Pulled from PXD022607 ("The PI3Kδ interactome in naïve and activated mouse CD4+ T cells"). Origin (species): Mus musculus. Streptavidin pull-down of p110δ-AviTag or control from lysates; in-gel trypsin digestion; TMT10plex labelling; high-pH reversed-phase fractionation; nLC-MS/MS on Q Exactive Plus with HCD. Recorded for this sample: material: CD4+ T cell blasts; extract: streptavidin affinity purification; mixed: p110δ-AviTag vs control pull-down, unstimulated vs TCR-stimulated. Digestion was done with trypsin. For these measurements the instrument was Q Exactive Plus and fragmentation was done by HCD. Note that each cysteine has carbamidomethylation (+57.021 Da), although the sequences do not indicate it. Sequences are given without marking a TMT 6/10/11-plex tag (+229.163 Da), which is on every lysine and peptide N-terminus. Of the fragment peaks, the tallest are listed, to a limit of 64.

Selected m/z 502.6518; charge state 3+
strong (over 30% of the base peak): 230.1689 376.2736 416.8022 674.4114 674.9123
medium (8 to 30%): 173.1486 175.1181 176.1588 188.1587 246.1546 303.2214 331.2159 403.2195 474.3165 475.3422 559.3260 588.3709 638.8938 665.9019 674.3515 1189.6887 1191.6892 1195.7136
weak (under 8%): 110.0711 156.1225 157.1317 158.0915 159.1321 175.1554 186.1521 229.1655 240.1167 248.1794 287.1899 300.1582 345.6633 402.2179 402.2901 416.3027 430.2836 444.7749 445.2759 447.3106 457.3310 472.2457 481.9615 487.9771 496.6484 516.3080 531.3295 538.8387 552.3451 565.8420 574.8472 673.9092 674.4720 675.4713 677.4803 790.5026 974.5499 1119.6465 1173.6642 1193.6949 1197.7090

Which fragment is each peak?
* 376.2736 = y1 +K
* 475.3422 = y2 +V
* 416.8022 = y3^2 +K
* 474.3165 = y4^2 +D
* 538.8387 = y5^2 +E
* 588.3709 = y6^2 +V
* 331.2159 = b1 +T
* 430.2836 = b2 +V
* 559.3260 = b3 +E
* 674.3515 = b4 +D
* 516.3080 = b5^2 +K
* 565.8420 = b6^2 +V
* 457.3310 = y2-18
* 303.2214 = a1
* 402.2901 = a2
* 531.3295 = a3
* 496.6484 = precursor-18^3
* 230.1689 = intact tag

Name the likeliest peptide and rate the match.
- TVEDKVK, very strong, 99%